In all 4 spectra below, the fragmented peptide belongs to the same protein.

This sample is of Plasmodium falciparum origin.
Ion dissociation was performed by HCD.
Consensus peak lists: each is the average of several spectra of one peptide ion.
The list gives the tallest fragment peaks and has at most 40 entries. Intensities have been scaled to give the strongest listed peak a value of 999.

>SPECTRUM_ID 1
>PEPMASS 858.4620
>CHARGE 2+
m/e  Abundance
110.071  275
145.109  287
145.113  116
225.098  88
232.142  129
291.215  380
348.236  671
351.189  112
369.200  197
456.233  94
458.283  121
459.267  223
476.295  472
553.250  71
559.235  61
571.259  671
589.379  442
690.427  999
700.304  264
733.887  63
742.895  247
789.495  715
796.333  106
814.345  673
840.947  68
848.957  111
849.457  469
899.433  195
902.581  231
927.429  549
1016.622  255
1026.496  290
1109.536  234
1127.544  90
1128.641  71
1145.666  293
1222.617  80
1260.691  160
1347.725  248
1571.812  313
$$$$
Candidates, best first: {"(itraq4)-SHSDENIVTLQGK(itraq4)": 0.99}
Fragment ions: imm. H at 110.071, tag ion at 145.109, internal-HS at 225.098, b1 at 232.142, y1 at 291.215, y2 at 348.236, b2-H2O at 351.189, b2 at 369.200, b3 at 456.233, y3-H2O at 458.283, y3-NH3 at 459.267, y3 at 476.295, b4-H2O at 553.250, b4 at 571.259, y4 at 589.379, y5 at 690.427, b5 at 700.304, y12-H2O 2+ at 733.887, y12 2+ at 742.895, y6 at 789.495, b6-H2O at 796.333, b6 at 814.345, parent-H2O 2+ at 849.457, a7 at 899.433, y7 at 902.581, b7 at 927.429, y8 at 1016.622, b8 at 1026.496, b9-H2O at 1109.536, b9 at 1127.544, y9-NH3 at 1128.641, y9 at 1145.666, b10-H2O at 1222.617, y10 at 1260.691, y11 at 1347.725

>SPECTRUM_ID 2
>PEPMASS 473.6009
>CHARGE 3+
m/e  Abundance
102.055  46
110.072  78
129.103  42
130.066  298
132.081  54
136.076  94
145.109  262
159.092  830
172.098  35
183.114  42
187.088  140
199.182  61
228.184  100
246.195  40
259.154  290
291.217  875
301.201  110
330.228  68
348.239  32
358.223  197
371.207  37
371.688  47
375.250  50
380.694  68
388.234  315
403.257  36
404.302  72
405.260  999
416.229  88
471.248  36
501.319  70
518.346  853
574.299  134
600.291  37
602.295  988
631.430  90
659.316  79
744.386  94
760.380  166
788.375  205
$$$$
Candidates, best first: {"(itraq4)-NVDEWILNK(itraq4)": 0.99}
Fragment ions: imm. E at 102.055, tag ion at 145.109, imm. W at 159.092, b1 at 259.154, y1 at 291.217, a2 at 330.228, b2 at 358.223, y2-NH3 at 388.234, y2 at 405.260, y3-NH3 at 501.319, y3 at 518.346, a4 at 574.299, b4 at 602.295, y4 at 631.430, a5 at 760.380, b5 at 788.375

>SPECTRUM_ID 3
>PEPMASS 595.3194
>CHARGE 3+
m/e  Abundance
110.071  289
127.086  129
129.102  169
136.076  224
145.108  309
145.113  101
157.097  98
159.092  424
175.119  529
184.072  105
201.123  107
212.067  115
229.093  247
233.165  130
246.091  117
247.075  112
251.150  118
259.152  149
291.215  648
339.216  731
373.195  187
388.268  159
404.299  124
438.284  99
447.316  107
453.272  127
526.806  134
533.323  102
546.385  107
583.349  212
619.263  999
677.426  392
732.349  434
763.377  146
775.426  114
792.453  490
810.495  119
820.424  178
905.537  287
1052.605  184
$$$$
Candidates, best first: {"(itraq4)-NNMDLFIDMVK(itraq4)R": 0.99}
Fragment ions: tag ion at 145.108, y1 at 175.119, internal-NM at 246.091, internal-MD at 247.075, b1 at 259.152, y4 2+ at 339.216, b2 at 373.195, y2 at 447.316, y6 2+ at 453.272, y7 2+ at 526.806, y3 at 546.385, y8 2+ at 583.349, b4 at 619.263, y4 at 677.426, b5 at 732.349, y5-NH3 at 775.426, y5 at 792.453, y6 at 905.537, y7 at 1052.605

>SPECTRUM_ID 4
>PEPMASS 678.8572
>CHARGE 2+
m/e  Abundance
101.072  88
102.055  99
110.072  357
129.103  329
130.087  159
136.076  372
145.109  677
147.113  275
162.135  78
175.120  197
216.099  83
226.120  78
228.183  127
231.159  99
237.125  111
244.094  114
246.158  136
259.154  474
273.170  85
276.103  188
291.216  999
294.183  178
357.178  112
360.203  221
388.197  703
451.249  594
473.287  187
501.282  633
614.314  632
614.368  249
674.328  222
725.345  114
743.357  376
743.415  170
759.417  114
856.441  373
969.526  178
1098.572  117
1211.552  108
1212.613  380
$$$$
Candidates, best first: {"(itraq4)-NELLEYC(cam)K(itraq4)": 0.99}
Fragment ions: imm. E at 102.055, imm. Y at 136.076, tag ion at 145.109, a1 at 231.159, b1 at 259.154, y1 at 291.216, a2 at 360.203, b2 at 388.197, y2 at 451.249, a3 at 473.287, b3 at 501.282, y3 at 614.314, b4 at 614.368, y4-H2O at 725.345, y4 at 743.357, b5 at 743.415, y5 at 856.441, y6 at 969.526, y7 at 1098.572

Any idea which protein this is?
Serine-repeat antigen protein 6 (SERA6, Q9TY96).

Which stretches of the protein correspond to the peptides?
NELLEYCK (417-424), SHSDENIVTLQGK (456-468), NVDEWILNK (478-486), NNMDLFIDMVKR (761-772).

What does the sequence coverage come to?
Residues covered: 42; residues in the protein: 1031; coverage: 4%.